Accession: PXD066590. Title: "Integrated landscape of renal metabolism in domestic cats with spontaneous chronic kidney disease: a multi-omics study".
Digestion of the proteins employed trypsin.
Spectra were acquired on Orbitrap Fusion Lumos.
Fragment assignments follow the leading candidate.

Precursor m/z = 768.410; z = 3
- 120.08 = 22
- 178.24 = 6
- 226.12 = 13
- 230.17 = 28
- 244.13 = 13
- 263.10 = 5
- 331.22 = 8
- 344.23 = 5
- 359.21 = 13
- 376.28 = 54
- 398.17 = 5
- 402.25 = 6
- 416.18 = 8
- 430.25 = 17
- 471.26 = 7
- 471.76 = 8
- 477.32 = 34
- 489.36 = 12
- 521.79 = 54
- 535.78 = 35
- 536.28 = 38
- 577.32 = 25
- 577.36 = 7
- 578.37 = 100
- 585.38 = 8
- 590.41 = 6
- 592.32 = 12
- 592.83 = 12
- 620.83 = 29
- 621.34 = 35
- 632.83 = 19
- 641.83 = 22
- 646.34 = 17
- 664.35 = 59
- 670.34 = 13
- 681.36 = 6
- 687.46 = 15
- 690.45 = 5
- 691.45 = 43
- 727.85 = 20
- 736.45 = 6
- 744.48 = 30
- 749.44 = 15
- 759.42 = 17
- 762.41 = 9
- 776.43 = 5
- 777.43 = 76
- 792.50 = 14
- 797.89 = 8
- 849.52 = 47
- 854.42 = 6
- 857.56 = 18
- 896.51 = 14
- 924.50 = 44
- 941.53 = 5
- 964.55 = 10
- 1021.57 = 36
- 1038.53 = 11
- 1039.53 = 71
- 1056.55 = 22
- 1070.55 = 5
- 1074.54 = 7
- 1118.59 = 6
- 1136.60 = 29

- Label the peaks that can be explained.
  {"y1": 376.28, "y2": 477.32, "y3": 578.37, "y4": 691.45, "y5": 792.50, "y6": 849.52, "y7": 964.55, "y8": 1021.57, "y9": 1136.60, "b9^2": 641.83, "b10^2": 670.34, "b11^2": 727.85, "y9-H2O": 1118.59, "b9-H2O^2": 632.83, "b13-H2O^2": 797.89, "b14-H2O^2": 854.42, "precursor-H2O^3": 762.41, "imm(F)": 120.08, "whole tag": 230.17}

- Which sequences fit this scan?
  EAFSLFDK(tmt)DGDGTITTK(tmt)
Est. probability: 99%